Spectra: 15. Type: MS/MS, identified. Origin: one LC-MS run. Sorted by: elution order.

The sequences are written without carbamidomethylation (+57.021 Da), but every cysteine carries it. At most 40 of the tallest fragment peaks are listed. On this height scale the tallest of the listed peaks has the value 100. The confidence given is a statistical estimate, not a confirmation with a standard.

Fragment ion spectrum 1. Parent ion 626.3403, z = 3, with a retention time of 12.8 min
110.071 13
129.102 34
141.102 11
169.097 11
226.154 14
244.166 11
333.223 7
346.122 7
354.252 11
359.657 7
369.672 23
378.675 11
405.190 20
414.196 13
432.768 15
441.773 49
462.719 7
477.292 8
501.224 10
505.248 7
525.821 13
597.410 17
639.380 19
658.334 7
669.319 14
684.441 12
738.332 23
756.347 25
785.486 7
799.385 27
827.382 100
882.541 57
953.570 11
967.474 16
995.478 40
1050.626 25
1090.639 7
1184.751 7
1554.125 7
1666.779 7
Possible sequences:
1. RPCSPASAPAPTSPKKPK | 0.99
Modifications: only the fixed ones | Error: +0.1 ppm | Matched intensity: 90% | Bond coverage: 11 of 17
Annotation: 244.166 y2 +PK; 597.410 y5 +PKK; 684.441 y6 +S; 785.486 y7 +T; 882.541 y8 +P; 441.773 y8^2; 953.570 y9 +A; 477.292 y9^2; 1050.626 y10 +P; 525.821 y10^2; 414.196 b3 +RPC; 501.224 b4 +S; 669.319 b6 +PA; 756.347 b7 +S; 378.675 b7^2; 827.382 b8 +A; 462.719 b9^2 +P; 995.478 b10 +A; 129.102 y1-H2O; 226.154 y2-H2O; 354.252 y3-H2O; 432.768 y8-H2O^2; 738.332 b7-H2O; 369.672 b7-H2O^2; 405.190 b8-H2O^2; 799.385 a8; 967.474 a10; 141.102 int. PA-CO; 169.097 int. PA; 639.380 int. PTSPKK

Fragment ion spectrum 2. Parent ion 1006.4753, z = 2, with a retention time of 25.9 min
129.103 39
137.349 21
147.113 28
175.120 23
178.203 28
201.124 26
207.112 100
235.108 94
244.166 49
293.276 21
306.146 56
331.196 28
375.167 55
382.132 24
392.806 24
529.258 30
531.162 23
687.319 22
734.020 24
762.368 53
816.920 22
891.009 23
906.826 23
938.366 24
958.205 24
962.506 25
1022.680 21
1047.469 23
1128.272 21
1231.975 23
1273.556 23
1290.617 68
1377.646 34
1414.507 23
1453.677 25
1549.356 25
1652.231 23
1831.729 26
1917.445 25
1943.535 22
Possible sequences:
1. SFASLESPESSKSTENSPK | 0.90
Modifications: none | Error: -1.1 ppm | Matched intensity: 51% | Bond coverage: 8 of 18
Annotation: 147.113 y1 +K; 244.166 y2 +P; 331.196 y3 +S; 762.368 y7; 1290.617 y12; 1377.646 y13 +S; 235.108 b2 +SF; 306.146 b3 +A; 129.103 y1-H2O; 375.167 b4-H2O; 207.112 a2; 201.124 int. SL; 529.258 int. PESSK

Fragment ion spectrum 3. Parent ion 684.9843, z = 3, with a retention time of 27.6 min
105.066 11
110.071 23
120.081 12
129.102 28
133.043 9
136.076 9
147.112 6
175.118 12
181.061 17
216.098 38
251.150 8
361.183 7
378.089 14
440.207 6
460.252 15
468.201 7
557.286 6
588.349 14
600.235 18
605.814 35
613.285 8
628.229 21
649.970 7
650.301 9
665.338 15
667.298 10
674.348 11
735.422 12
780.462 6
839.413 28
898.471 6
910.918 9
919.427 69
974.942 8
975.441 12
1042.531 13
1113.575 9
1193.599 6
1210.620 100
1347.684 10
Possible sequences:
1. SQCGCLHPAGSYFKVGER | 0.99
Modifications: only the fixed ones | Error: +0.2 ppm | Matched intensity: 79% | Bond coverage: 12 of 17
Annotation: 175.118 y1 +R; 361.183 y3 +GE; 460.252 y4 +V; 588.349 y5 +K; 735.422 y6 +F; 898.471 y7 +Y; 1042.531 y9 +GS; 1113.575 y10 +A; 557.286 y10^2; 1210.620 y11 +P; 605.814 y11^2; 1347.684 y12 +H; 674.348 y12^2; 839.413 y15^2 +GCL; 919.427 y16^2 +C; 613.285 y16^3; 216.098 b2 +SQ; 1193.599 y11-NH3; 665.338 y12-H2O^2; 910.918 y16-NH3^2; 974.942 y17-NH3^2; 251.150 int. LH; 378.089 int. CGC; 468.201 int. GCLH; 110.071 immonium H; 120.081 immonium F; 133.043 immonium C(cam); 136.076 immonium Y; 975.441 y17-NH3^2 isotope

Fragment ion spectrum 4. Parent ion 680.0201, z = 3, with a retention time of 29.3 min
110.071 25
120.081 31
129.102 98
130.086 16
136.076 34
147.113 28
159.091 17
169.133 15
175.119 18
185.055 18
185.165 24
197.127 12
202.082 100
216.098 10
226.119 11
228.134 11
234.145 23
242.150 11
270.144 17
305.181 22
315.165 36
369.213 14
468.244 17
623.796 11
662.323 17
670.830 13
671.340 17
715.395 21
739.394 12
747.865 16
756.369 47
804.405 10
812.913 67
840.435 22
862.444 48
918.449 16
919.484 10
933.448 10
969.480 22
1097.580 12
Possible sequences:
1. SNIVIGNENKETGTLYASK | 0.99
Modifications: none | Error: +0.3 ppm | Matched intensity: 71% | Bond coverage: 13 of 18
Annotation: 147.113 y1 +K; 234.145 y2 +S; 305.181 y3 +A; 468.244 y4 +Y; 739.394 y7 +GTL; 840.435 y8 +T; 969.480 y9 +E; 1097.580 y10 +K; 670.830 y12^2 +EN; 756.369 y14^2 +GN; 812.913 y15^2 +I; 862.444 y16^2 +V; 202.082 b2 +SN; 315.165 b3 +I; 129.102 y1-H2O; 130.086 y1-NH3; 662.323 y12-NH3^2; 747.865 y14-NH3^2; 804.405 y15-NH3^2; 185.055 b2-NH3; 228.134 int. NI; 136.076 immonium Y

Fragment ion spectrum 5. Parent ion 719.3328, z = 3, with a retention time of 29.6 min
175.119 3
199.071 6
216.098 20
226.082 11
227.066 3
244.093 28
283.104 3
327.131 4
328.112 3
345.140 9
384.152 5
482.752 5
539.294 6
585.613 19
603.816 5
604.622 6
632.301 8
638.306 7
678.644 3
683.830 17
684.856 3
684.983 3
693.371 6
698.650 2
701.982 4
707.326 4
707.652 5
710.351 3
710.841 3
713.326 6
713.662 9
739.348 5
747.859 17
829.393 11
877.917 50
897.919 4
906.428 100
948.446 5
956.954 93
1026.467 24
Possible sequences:
1. NETGPYQCEIRDQYGGIR | 0.99
Modifications: only the fixed ones | Error: +0.6 ppm | Matched intensity: 83% | Bond coverage: 11 of 17
Annotation: 175.119 y1 +R; 693.371 y6; 482.752 y8^2 +RD; 539.294 y9^2 +I; 603.816 y10^2 +E; 683.830 y11^2 +C; 747.859 y12^2 +Q; 829.393 y13^2 +Y; 877.917 y14^2 +P; 906.428 y15^2 +G; 604.622 y15^3; 956.954 y16^2 +T; 638.306 y16^3; 244.093 b2 +NE; 345.140 b3 +T; 739.348 y12-NH3^2; 897.919 y15-NH3^2; 948.446 y16-NH3^2; 226.082 b2-H2O; 227.066 b2-NH3; 327.131 b3-H2O; 328.112 b3-NH3; 384.152 b4-H2O; 216.098 a2; 713.326 parent-H2O^3; 713.662 parent-NH3^3

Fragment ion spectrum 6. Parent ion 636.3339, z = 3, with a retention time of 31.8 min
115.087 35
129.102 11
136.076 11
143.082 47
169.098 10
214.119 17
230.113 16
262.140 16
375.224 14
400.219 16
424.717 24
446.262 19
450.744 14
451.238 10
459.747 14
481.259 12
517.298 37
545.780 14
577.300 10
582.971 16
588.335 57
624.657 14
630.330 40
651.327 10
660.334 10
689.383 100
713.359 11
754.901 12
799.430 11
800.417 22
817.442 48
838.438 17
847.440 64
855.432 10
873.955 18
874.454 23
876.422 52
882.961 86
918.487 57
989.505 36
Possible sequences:
1. AAAGQEKGYLTQTAAALDK | 0.99
Modifications: none | Error: +0.1 ppm | Matched intensity: 91% | Bond coverage: 13 of 18
Annotation: 262.140 y2 +DK; 375.224 y3 +L; 446.262 y4 +A; 517.298 y5 +A; 588.335 y6 +A; 689.383 y7 +T; 817.442 y8 +Q; 918.487 y9 +T; 459.747 y9^2; 754.901 y14^2; 847.440 y16^2 +GQ; 882.961 y17^2 +A; 143.082 b2 +AA; 214.119 b3 +A; 713.359 b8; 876.422 b9 +Y; 989.505 b10 +L; 545.780 b11^2 +T; 660.334 b13^2 +QT; 129.102 y1-H2O; 799.430 y8-H2O; 800.417 y8-NH3; 400.219 y8-H2O^2; 450.744 y9-H2O^2; 451.238 y9-NH3^2; 838.438 y16-H2O^2; 873.955 y17-H2O^2; 874.454 y17-NH3^2; 651.327 b13-H2O^2; 115.087 a2; 630.330 parent-H2O^3; 230.113 int. TQ; 136.076 immonium Y

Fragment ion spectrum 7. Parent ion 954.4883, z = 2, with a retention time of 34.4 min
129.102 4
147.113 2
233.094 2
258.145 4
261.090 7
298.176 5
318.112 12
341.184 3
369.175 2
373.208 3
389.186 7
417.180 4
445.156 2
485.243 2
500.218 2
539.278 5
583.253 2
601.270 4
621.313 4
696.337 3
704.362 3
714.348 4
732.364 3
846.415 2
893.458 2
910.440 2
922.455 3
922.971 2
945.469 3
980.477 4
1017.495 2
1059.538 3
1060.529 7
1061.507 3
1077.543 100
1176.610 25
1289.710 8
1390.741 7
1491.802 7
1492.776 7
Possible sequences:
1. MEGVTTLVPSGSKFNQGR | 0.99
Modifications: none | Error: +2.6 ppm | Matched intensity: 75% | Bond coverage: 8 of 17
Annotation: 621.313 y5; 893.458 y8 +GSK; 1077.543 y10 +PS; 539.278 y10^2; 1176.610 y11 +V; 1390.741 y13 +TL; 1491.802 y14 +T; 261.090 b2 +ME; 318.112 b3 +G; 417.180 b4 +V; 732.364 b7 +TTL; 1059.538 y10-H2O; 500.218 b5-H2O; 601.270 b6-H2O; 714.348 b7-H2O; 233.094 a2; 389.186 a4; 704.362 a7; 258.145 int. GVT; 341.184 int. VPSG

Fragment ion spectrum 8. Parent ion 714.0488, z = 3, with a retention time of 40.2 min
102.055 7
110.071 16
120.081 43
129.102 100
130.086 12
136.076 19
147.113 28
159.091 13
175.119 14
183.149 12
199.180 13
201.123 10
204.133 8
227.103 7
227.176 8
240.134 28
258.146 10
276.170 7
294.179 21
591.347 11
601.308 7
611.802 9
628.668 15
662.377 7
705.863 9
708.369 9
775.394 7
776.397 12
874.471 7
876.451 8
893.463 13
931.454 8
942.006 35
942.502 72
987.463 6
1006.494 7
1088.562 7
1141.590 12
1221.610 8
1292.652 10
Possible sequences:
1. KEPEEERPQILEAPSLFK | 0.90
Modifications: none | Error: +1.6 ppm | Matched intensity: 64% | Bond coverage: 7 of 17
Annotation: 147.113 y1 +K; 294.179 y2 +F; 204.133 y3^2 +L; 591.347 y5 +PS; 662.377 y6 +A; 893.463 y15^2; 942.006 y16^2 +P; 258.146 b2 +KE; 775.394 b13^2; 129.102 y1-H2O; 130.086 y1-NH3; 276.170 y2-H2O; 240.134 b2-H2O; 708.369 parent-NH3^3; 102.055 immonium E; 120.081 immonium F; 942.502 y16^2 isotope

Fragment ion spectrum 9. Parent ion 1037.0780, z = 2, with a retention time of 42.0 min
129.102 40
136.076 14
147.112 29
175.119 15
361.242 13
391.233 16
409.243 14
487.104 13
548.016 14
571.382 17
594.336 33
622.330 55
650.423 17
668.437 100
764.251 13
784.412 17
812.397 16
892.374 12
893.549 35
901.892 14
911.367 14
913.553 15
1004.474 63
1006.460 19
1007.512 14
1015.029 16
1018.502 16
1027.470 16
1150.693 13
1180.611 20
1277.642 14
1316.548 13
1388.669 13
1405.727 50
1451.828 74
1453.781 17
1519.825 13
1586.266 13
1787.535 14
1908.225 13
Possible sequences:
1. DKQIHPGFGSLPQPPLTLK | 0.90
Modifications: none | Error: -0.2 ppm | Matched intensity: 56% | Bond coverage: 8 of 18
Annotation: 147.112 y1 +K; 361.242 y3 +TL; 571.382 y5 +PL; 668.437 y6 +P; 893.549 y8 +PQ; 1150.693 y11 +GSL; 1451.828 y14 +PGF; 622.330 b5; 1180.611 b11; 1277.642 b12 +P; 1405.727 b13 +Q; 129.102 y1-H2O; 650.423 y6-H2O; 594.336 a5; 409.243 int. PPLT

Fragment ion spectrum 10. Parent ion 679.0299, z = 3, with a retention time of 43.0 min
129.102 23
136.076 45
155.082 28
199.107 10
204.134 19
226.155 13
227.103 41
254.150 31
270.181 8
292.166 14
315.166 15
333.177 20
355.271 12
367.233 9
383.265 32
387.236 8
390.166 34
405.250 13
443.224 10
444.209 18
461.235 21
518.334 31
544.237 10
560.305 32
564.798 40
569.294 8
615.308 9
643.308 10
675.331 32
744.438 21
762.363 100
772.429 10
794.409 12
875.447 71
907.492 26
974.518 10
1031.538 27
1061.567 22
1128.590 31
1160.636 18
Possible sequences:
1. YKLLPEYPGVLSDVQEGK | 0.99
Modifications: none | Error: +0.3 ppm | Matched intensity: 90% | Bond coverage: 13 of 17
Annotation: 204.134 y2 +GK; 333.177 y3 +E; 461.235 y4 +Q; 560.305 y5 +V; 675.331 y6 +D; 762.363 y7 +S; 875.447 y8 +L; 974.518 y9 +V; 1031.538 y10 +G; 1128.590 y11 +P; 564.798 y11^2; 292.166 b2 +YK; 405.250 b3 +L; 518.334 b4 +L; 907.492 b7 +PEY; 1061.567 b9 +PG; 1160.636 b10 +V; 129.102 y1-H2O; 315.166 y3-H2O; 443.224 y4-H2O; 444.209 y4-NH3; 387.236 b3-H2O; 155.082 int. PG; 199.107 int. PE-CO; 227.103 int. PE; 254.150 int. PGV; 270.181 int. GVL; 355.271 int. KLL; 367.233 int. PGVL; 390.166 int. PEY; 544.237 int. PEYPG; 569.294 int. PGVLSD; 643.308 int. PEYPGV; 136.076 immonium Y

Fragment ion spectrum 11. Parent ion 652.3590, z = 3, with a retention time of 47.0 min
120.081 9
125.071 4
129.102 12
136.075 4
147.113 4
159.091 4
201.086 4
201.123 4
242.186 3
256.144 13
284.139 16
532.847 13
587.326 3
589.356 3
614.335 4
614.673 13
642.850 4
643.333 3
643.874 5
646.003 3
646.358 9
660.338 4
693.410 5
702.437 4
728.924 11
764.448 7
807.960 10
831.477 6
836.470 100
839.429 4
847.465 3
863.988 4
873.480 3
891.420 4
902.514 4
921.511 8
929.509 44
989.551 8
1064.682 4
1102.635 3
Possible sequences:
1. PWGSAAVLGSRAALACVLR | 0.99
Modifications: only the fixed ones | Error: -1.0 ppm | Matched intensity: 63% | Bond coverage: 10 of 18
Annotation: 873.480 y8; 587.326 y11^2 +GSR; 643.874 y12^2 +L; 693.410 y13^2 +V; 728.924 y14^2 +A; 764.448 y15^2 +A; 807.960 y16^2 +S; 836.470 y17^2 +G; 929.509 y18^2 +W; 284.139 b2 +PW; 839.429 b9; 256.144 a2; 646.358 parent-H2O^3; 159.091 immonium W

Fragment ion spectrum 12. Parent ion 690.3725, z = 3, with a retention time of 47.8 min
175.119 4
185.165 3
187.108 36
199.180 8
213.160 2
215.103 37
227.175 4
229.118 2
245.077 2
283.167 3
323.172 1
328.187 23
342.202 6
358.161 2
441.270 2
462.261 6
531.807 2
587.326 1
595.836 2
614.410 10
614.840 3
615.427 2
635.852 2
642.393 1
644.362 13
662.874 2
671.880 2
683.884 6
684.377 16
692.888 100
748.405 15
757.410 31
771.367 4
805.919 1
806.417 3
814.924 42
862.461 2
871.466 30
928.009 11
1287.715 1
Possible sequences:
1. DVLLDEPPQGLYDAVRLR | 0.99
Modifications: none | Error: +0.2 ppm | Matched intensity: 91% | Bond coverage: 10 of 17
Annotation: 175.119 y1 +R; 614.410 y5; 531.807 y9^2; 595.836 y10^2 +Q; 1287.715 y11 +P; 644.362 y11^2; 692.888 y12^2 +P; 757.410 y13^2 +E; 814.924 y14^2 +D; 871.466 y15^2 +L; 928.009 y16^2 +L; 215.103 b2 +DV; 328.187 b3 +L; 441.270 b4 +L; 587.326 y10-NH3^2; 635.852 y11-NH3^2; 683.884 y12-H2O^2; 748.405 y13-H2O^2; 805.919 y14-H2O^2; 806.417 y14-NH3^2; 862.461 y15-H2O^2; 187.108 a2; 185.165 int. VL-CO; 199.180 int. LL-CO; 213.160 int. VL; 227.175 int. LL; 229.118 int. LD; 245.077 int. DE; 323.172 int. PPQ; 342.202 int. LLD; 358.161 int. LDE

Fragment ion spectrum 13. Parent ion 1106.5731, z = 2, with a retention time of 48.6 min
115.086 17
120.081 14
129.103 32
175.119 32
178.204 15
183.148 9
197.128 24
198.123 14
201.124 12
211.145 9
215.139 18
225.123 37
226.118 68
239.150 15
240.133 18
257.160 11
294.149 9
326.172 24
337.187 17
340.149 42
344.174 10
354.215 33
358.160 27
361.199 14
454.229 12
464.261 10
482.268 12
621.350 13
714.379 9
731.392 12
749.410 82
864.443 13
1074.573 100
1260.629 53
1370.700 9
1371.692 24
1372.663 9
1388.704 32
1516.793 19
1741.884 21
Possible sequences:
1. ELDLPQKQGEPLDQFLWR | 0.99
Modifications: none | Error: -0.3 ppm | Matched intensity: 73% | Bond coverage: 10 of 17
Annotation: 175.119 y1 +R; 361.199 y2 +W; 621.350 y4 +FL; 749.410 y5 +Q; 864.443 y6 +D; 1074.573 y8 +PL; 1260.629 y10 +GE; 1388.704 y11 +Q; 1516.793 y12 +K; 358.160 b3 +ELD; 344.174 y2-NH3; 225.123 b2-H2O; 340.149 b3-H2O; 215.139 a2; 183.148 int. LP-CO; 198.123 int. PQ-CO; 211.145 int. LP; 226.118 int. PQ; 257.160 int. QK; 326.172 int. DLP; 354.215 int. PQK; 454.229 int. DLPQ; 714.379 int. PLDQFL; 120.081 immonium F

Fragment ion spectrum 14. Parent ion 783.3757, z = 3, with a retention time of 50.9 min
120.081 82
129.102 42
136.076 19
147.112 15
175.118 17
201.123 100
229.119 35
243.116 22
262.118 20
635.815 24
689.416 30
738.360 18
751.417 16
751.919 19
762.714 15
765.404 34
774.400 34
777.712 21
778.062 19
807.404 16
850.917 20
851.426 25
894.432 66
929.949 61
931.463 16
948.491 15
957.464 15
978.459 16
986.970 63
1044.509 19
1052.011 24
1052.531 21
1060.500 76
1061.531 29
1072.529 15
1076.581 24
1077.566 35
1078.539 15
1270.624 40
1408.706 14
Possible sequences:
1. DIFNASSCYTLSWVNTRWK | 0.90
Modifications: only the fixed ones | Error: -0.1 ppm | Matched intensity: 58% | Bond coverage: 8 of 18
Annotation: 147.112 y1 +K; 1076.581 y8; 807.404 y12^2; 850.917 y13^2 +S; 894.432 y14^2 +S; 929.949 y15^2 +A; 986.970 y16^2 +N; 1060.500 y17^2 +F; 229.119 b2 +DI; 129.102 y1-H2O; 978.459 y16-NH3^2; 201.123 a2; 777.712 parent-NH3^3; 262.118 int. FN; 120.081 immonium F; 136.076 immonium Y; 851.426 y13^2 isotope

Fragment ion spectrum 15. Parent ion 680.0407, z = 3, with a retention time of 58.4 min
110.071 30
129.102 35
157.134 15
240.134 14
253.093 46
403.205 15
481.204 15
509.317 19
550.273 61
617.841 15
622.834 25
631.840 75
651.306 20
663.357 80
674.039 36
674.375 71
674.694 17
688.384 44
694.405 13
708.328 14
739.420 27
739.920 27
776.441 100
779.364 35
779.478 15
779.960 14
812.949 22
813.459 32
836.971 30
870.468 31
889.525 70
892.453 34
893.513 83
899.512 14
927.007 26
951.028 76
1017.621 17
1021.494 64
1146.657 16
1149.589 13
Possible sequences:
1. HDLDGLGALEKLLLFNNR | 0.99
Modifications: none | Error: -0.2 ppm | Matched intensity: 78% | Bond coverage: 14 of 17
Annotation: 403.205 y3 +NNR; 550.273 y4 +F; 663.357 y5 +L; 776.441 y6 +L; 889.525 y7 +L; 1017.621 y8 +K; 509.317 y8^2; 1146.657 y9 +E; 694.405 y12^2 +GAL; 836.971 y15^2 +DGL; 893.513 y16^2 +L; 951.028 y17^2 +D; 253.093 b2 +HD; 481.204 b4 +LD; 651.306 b6 +GL; 708.328 b7 +G; 779.364 b8 +A; 892.453 b9 +L; 1021.494 b10 +E; 1149.589 b11 +K; 631.840 b12^2 +L; 688.384 b13^2 +L; 622.834 b12-H2O^2; 674.039 parent-H2O^3; 110.071 immonium H; 674.375 parent-H2O^3 isotope

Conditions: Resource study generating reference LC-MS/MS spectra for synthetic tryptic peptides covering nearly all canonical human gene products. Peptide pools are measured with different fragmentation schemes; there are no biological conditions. Experimental condition: run type: standard. Peptides were fragmented with HCD. Origin: chemical peptide synthesis.